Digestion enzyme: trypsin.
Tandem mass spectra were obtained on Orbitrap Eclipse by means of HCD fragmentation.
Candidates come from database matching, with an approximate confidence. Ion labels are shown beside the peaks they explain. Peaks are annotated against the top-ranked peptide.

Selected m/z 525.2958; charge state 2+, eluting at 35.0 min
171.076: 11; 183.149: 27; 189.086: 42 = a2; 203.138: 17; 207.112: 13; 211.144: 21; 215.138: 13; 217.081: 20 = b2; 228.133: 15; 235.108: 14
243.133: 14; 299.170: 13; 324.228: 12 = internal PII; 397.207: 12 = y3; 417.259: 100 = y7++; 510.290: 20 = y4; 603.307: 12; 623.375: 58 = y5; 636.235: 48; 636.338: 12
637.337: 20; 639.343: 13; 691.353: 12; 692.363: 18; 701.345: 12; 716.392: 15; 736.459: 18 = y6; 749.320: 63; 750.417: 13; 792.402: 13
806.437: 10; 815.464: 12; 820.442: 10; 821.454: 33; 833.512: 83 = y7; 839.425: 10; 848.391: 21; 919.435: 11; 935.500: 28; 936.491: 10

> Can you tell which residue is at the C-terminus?
K (lysine).

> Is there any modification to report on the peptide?
No modifications to list.

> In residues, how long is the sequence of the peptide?
Its length is 9 residues.

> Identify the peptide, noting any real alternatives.
SEPIILSYK
Estimated confidence: high, 99%

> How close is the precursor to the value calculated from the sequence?
Computed m/z 525.2975, giving -3.3 ppm error.

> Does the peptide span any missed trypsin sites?
No.